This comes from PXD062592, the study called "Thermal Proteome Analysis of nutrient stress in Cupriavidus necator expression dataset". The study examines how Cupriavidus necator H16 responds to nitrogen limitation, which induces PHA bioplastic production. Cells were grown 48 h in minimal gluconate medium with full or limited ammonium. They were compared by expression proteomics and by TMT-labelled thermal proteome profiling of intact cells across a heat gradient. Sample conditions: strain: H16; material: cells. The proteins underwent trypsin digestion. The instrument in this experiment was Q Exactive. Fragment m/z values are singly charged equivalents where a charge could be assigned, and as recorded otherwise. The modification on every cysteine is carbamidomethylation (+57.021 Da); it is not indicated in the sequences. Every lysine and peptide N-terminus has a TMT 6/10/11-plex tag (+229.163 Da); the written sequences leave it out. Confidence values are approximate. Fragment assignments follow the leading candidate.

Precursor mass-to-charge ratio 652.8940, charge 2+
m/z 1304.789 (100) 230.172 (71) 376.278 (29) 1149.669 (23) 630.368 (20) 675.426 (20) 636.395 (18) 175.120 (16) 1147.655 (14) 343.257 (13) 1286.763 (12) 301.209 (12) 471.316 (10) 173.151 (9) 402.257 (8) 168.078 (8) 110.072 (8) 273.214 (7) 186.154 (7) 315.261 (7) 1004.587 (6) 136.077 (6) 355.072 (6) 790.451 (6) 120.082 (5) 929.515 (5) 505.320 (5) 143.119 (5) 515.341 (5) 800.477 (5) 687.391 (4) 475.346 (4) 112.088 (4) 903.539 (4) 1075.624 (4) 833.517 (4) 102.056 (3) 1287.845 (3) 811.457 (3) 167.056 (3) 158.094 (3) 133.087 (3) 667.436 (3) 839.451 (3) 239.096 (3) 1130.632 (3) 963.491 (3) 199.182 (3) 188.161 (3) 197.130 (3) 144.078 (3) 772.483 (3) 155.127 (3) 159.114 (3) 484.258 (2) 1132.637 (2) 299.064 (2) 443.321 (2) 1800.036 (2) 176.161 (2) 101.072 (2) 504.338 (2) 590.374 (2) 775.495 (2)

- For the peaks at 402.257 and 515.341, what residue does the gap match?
  The gap amounts to 113.084; the matching residue is leucine or isoleucine (L/I) at residue mass 113.084.

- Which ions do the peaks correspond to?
  m/z 376.278: y1
m/z 505.320: y2
m/z 675.426: y4
m/z 790.451: y5
m/z 903.539: y6
m/z 1004.587: y7
m/z 301.209: b1
m/z 402.257: b2
m/z 515.341: b3
m/z 630.368: b4
m/z 687.391: b5
m/z 800.477: b6
m/z 929.515: b7
m/z 273.214: a1
m/z 772.483: a6
m/z 1304.789: prec
m/z 230.172: cleaved tag

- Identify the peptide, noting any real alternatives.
  * ATLDGLQ(deam)K | 99%

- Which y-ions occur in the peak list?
  y1, y2, y4, y5, y6 and y7.

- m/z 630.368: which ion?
  The peak at m/z 630.368 is b4: the first 4 residues (ATLD), charge 1+.

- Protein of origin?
  Small ribosomal subunit protein uS5 (rpsE, Q0K636), residues 145 to 152.